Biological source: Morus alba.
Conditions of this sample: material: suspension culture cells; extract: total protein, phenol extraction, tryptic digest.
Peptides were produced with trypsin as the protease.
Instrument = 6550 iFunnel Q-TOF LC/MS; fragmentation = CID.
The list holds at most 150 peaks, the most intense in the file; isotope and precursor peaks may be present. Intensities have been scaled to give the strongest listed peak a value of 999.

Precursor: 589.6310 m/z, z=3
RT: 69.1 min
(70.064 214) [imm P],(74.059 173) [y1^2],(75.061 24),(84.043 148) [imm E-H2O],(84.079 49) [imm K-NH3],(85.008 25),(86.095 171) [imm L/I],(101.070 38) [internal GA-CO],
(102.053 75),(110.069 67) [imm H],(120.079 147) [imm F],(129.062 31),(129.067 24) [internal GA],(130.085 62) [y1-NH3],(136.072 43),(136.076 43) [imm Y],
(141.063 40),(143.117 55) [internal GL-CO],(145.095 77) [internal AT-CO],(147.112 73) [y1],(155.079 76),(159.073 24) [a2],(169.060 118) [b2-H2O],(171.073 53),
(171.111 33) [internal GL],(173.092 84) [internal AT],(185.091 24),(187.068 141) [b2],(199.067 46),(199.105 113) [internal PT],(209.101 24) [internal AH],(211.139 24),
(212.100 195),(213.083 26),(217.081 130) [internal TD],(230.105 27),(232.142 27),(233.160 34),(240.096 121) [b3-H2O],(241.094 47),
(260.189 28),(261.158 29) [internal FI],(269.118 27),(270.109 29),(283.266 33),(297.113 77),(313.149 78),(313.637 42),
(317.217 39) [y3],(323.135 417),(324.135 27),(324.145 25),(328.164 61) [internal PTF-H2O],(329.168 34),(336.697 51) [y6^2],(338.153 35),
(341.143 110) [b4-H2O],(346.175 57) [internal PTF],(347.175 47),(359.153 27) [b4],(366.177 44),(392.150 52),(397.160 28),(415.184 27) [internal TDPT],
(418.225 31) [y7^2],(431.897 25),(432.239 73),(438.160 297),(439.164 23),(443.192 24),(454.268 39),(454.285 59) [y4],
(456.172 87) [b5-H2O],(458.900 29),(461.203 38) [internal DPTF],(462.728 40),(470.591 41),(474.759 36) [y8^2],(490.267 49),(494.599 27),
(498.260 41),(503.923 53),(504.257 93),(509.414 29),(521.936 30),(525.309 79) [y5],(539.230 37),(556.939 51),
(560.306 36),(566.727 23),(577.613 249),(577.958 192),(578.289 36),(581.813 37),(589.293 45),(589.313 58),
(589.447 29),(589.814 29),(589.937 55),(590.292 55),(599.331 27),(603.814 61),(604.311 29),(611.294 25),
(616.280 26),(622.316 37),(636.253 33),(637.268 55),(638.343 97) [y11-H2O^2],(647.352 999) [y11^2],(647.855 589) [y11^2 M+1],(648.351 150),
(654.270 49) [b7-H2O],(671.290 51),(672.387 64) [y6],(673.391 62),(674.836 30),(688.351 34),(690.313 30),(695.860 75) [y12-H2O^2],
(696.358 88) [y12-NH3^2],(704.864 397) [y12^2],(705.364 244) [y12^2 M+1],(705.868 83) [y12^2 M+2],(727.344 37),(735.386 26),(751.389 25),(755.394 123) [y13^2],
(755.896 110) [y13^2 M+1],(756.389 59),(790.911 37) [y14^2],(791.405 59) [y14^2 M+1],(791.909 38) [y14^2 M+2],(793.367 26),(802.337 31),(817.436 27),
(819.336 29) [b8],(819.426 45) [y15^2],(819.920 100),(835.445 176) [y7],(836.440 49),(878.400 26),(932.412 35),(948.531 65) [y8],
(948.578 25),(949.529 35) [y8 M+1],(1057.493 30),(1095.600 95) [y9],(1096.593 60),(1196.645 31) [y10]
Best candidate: EGATDPTFIYFAHGLK [99%]
Formula: C83H119N19O24
Calculated monoisotopic mass: 1765.8675 Da
Mass error: +2.1 ppm
Share of listed intensity explained: 57%
Protein: Translationally-controlled tumor protein homolog (L484_023512, W9RVE9)
Observed mass: 1765.871 Da